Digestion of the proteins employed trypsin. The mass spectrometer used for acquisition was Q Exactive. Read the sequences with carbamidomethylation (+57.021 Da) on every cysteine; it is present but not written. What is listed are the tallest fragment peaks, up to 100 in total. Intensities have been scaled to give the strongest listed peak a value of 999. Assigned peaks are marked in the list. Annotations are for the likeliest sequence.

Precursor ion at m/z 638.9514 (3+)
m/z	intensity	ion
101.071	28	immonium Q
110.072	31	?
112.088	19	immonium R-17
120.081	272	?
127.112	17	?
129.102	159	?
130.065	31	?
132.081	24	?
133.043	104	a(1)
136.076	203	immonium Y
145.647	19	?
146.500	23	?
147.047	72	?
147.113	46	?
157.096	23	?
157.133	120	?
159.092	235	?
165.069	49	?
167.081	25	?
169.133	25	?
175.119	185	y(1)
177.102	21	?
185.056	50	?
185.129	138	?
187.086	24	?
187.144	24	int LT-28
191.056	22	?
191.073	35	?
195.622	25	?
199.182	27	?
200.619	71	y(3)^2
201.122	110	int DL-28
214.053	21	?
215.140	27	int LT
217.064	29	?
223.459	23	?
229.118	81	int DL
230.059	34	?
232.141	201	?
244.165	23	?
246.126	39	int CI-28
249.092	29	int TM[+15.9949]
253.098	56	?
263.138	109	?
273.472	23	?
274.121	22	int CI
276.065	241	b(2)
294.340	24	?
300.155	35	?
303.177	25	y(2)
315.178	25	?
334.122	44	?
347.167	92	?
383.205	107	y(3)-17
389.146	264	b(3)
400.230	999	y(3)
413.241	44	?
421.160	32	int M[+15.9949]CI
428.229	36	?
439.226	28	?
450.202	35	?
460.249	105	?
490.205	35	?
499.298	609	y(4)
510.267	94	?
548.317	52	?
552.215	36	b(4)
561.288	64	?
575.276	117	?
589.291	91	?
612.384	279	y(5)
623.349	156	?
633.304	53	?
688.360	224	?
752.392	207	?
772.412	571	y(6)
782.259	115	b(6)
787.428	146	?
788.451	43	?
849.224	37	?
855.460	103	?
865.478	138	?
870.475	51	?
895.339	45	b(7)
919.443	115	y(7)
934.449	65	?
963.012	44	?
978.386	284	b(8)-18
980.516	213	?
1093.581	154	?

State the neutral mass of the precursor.
Subtract 1.00728 from the m/z and multiply the result by 3: 1913.832 Da.

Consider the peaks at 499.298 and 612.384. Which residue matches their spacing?
Between the peaks lies a gap of 113.086, matching leucine or isoleucine (L/I), for which the residue mass is 113.084.

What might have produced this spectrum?
#1 CDLYDDLTM[+15.9949]CIVPQR (99%)
Likely also present: LALDLEIATYR, 2+, precursor 639.36. Ions: 185.13 -> b(2), 413.24 -> b(4), 510.27 -> y(4), 623.35 -> y(5), 752.39 -> y(6), 865.48 -> y(7), 1093.58 -> y(9)